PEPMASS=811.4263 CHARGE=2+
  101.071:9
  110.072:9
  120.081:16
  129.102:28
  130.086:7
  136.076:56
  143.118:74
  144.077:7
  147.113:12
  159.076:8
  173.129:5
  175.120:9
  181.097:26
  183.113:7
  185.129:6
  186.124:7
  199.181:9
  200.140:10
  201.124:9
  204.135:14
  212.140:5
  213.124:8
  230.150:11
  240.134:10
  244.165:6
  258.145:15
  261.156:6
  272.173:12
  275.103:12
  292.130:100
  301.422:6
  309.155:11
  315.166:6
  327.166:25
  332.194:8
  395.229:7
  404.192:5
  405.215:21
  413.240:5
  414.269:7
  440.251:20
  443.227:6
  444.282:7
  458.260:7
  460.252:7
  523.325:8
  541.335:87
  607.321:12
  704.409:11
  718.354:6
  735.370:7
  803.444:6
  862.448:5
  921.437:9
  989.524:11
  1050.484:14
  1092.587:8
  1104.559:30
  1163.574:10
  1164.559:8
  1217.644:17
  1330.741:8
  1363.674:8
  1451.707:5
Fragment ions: y1 (147.11), y4 (444.28), y5 (541.34), y9 (989.52), y10 (1104.56), y11 (1217.64), b2 (292.13), b3 (405.22), y1-18 (129.10), y1-17 (130.09), y5-18 (523.33), b2-17 (275.10), int(TV-28) (173.13), int(TV-18) (183.11), int(TV) (201.12), int(PPTV) (395.23), immonium Q (101.07), immonium Y (136.08)
Sequence: YQIIN(+0.98)GEVYPPTVK
Match probability: 99%
Chemical formula: C76H116N16O23
Calculated monoisotopic mass: 1620.8399 Da
Precursor error: -1.2 ppm
Matched intensity: 47%
Cleavages seen: 7 of 13
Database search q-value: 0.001
Neutral mass: 1620.838 Da

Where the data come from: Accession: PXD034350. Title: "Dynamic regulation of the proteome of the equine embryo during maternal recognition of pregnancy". The origin of the sample is Equus caballus. Sample details: material: embryo (conceptus). The proteins were cleaved with trypsin. Spectra from Q Exactive HF, fragmentation method HCD.